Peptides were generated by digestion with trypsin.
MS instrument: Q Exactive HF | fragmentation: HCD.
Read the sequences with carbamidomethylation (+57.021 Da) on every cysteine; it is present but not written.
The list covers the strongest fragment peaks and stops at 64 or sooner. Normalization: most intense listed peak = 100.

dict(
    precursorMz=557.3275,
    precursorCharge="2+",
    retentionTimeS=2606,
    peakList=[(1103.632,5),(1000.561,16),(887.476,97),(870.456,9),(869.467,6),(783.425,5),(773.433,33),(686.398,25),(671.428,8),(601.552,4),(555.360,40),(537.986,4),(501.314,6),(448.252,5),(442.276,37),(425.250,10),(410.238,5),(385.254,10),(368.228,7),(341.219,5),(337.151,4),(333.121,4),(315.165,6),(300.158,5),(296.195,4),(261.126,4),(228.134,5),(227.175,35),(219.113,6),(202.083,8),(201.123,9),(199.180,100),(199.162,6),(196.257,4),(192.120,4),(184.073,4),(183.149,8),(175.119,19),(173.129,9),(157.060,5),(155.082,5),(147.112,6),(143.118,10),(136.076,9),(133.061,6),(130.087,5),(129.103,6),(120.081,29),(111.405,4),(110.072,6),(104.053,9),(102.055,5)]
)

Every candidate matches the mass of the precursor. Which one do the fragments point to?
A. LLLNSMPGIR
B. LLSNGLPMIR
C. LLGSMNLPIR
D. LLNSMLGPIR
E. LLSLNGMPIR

Choice D (LLNSMLGPIR). The b and y ions that match come to 5 for A, 5 for B, 5 for C, 10 for D and 5 for E.

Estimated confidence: 99%
Fragment assignments:
  104.053 immonium M
  155.082 int(GP)
  175.119 y1
  184.073 int(NS-H2O)
  199.180 a2
  202.083 int(NS)
  227.175 b2
  228.134 int(LN)
  315.165 int(LNS)
  333.121 int(NSM)
  341.219 b3
  368.228 y3-NH3
  385.254 y3
  410.238 b4-H2O
  425.250 y4-NH3
  442.276 y4
  555.360 y5
  686.398 y6
  773.433 y7
  869.467 y8-H2O
  870.456 y8-NH3
  887.476 y8
  1000.561 y9